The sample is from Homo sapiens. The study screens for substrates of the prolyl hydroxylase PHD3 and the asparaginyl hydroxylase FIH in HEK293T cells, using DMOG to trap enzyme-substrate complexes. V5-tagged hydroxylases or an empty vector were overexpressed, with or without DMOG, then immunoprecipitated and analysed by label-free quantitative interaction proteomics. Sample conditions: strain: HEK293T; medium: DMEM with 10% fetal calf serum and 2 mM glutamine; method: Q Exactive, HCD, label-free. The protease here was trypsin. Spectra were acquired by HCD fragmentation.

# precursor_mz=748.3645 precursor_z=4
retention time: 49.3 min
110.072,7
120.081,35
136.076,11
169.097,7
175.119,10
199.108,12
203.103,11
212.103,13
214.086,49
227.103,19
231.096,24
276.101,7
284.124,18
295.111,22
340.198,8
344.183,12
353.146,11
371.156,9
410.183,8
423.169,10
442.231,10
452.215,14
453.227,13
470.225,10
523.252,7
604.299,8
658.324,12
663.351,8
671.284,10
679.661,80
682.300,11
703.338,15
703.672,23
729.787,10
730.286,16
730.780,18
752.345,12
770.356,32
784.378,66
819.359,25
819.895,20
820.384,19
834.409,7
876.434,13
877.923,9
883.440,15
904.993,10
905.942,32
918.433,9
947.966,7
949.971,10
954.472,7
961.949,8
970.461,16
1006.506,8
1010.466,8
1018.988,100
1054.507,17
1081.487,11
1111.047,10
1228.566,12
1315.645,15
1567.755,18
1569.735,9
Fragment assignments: imm(H) = 110.072; imm(F) = 120.081; imm(Y) = 136.076; int AP = 169.097; y1 = 175.119; int PE-CO = 199.108; int PN = 212.103; int PE = 227.103; int M[+15.9949]Q = 276.101; int PEG = 284.124; b2 = 295.111; int PNK = 340.198; int PEGS = 371.156; y6²⁺ = 410.183; b3 = 423.169; y3 = 453.227; int PEGSV = 470.225; y12³⁺ = 523.252; y15³⁺ = 604.299; b5 = 671.284; y17³⁺ = 679.661; y5 = 682.300; y18³⁺ = 703.338; y18³⁺ 13C = 703.672; b6-H2O = 752.345; b6 = 770.356; y12²⁺ = 784.378; y6 = 819.359; b7 = 883.440; y15²⁺ = 905.942; y7 = 918.433; b8 = 954.472; y16-NH3²⁺ = 961.949; y16²⁺ = 970.461; y17-NH3²⁺ = 1010.466; y17²⁺ = 1018.988; y18²⁺ = 1054.507; y8 = 1081.487; y19²⁺ = 1111.047; y9 = 1228.566; y12 = 1567.755
Putative IDs: {"FM[+15.9949]QTFVLAPEGSVPNKFYVHNDMFR": 0.99}
PTMs: oxidation on M2
Formula: C138H200N34O37S2
Precursor error: +1.1 ppm
Cleavages seen: 16 of 24
From protein: Ras GTPase-activating protein-binding protein 2 (G3BP2, Q9UN86)
Position in protein: 108-132
Organism: Homo sapiens
Observed mass: 2989.429 Da
Order taken from the database: F1-M2, T4-F5, G11-V13, P14-K16, N21-D22, M23-F24